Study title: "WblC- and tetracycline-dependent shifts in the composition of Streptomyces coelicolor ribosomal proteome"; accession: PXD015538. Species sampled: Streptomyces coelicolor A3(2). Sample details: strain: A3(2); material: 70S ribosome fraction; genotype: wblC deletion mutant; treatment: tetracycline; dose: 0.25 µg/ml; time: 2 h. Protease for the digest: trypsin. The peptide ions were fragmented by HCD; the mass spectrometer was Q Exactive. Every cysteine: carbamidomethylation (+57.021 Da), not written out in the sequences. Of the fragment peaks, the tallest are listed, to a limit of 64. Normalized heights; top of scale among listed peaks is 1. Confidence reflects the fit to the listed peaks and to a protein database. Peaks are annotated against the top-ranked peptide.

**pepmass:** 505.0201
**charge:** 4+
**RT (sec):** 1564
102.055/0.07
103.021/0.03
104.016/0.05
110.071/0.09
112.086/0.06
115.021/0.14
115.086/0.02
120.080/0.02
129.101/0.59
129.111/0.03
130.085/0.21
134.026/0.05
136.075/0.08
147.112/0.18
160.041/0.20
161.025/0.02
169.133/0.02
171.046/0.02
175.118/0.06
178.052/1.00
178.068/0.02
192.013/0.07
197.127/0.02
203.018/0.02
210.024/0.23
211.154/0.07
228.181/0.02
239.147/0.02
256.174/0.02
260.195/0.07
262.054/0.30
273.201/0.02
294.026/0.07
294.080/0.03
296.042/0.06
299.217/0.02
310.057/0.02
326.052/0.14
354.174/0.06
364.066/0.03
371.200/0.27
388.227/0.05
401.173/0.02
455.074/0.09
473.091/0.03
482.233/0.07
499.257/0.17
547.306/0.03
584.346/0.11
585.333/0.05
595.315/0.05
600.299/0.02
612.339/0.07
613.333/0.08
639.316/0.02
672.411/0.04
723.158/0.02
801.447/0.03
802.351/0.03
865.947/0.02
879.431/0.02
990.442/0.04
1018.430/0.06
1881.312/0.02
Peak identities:
147.112: y1 +K
260.195: y2 +L
639.316: y11²⁺
256.174: b2 +RV
371.200: b3 +D
499.257: b4 +Q
612.339: b5 +L
879.431: b15²⁺
129.101: y1-H2O
130.085: y1-NH3
239.147: b2-NH3
120.080: b2-NH3²⁺
354.174: b3-NH3
482.233: b4-NH3
595.315: b5-NH3
129.111: a1
228.181: a2
584.346: a5
102.055: immonium E
112.086: immonium R-NH3
ID: RVDQLKSDQSRLDSELK - 90%
Mods: none | Chemical formula: C83H145N27O31 | Monoisotopic mass: 2016.0600 Da | Error: -4.3 ppm | Share of listed intensity explained: 38% | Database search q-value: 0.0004